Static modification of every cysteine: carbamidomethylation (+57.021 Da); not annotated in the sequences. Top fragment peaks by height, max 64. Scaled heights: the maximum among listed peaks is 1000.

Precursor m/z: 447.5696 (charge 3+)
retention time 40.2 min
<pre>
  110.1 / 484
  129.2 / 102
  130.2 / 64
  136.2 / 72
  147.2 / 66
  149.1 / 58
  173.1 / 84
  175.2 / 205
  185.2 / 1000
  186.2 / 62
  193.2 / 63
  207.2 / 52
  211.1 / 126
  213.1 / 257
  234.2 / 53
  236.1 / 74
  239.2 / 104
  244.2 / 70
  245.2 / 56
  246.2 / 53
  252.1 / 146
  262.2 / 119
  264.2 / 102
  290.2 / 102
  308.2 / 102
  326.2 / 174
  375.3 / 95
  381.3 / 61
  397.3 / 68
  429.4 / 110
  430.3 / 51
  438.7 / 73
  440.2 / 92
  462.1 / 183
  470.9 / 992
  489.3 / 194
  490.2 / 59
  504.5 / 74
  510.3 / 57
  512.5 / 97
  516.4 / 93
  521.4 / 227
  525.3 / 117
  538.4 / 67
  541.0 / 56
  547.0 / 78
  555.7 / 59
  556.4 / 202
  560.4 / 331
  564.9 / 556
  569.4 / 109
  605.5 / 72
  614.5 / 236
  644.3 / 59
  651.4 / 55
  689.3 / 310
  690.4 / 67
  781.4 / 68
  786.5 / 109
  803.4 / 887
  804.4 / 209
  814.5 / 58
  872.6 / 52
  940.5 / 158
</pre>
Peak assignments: 110.1 (imm H) | 175.2 (y1) | 185.2 (a2) | 213.1 (b2) | 244.2 (y2-H2O) | 262.2 (y2) | 375.3 (y3) | 470.9 (y8^2) | 489.3 (y4) | 490.2 (y4 13C) | 510.3 (a5) | 521.4 (y9^2) | 538.4 (b5) | 560.4 (y5) | 564.9 (y10^2) | 614.5 (y11^2) | 689.3 (y6) | 690.4 (y6 13C) | 781.4 (b7) | 803.4 (y7) | 804.4 (y7 13C) | 940.5 (y8)
Assignment: LVSTHNEANLSR
Posterior probability: 0.99
PTMs: none | Chemical formula: C55H93N19O20 | Intensity explained: 65% | Bond coverage: 11 of 11 | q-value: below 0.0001 | Order not shown by the fragments: none

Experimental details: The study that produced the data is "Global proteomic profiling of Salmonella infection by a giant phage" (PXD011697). The sample was obtained from Salmonella phage SPN3US. Sample details: material: cells; medium: M9CA medium with glucose. Proteolysis was carried out with trypsin. Instrument used: Orbitrap Fusion Lumos. Expect fragment mass errors of up to 0.5 m/z.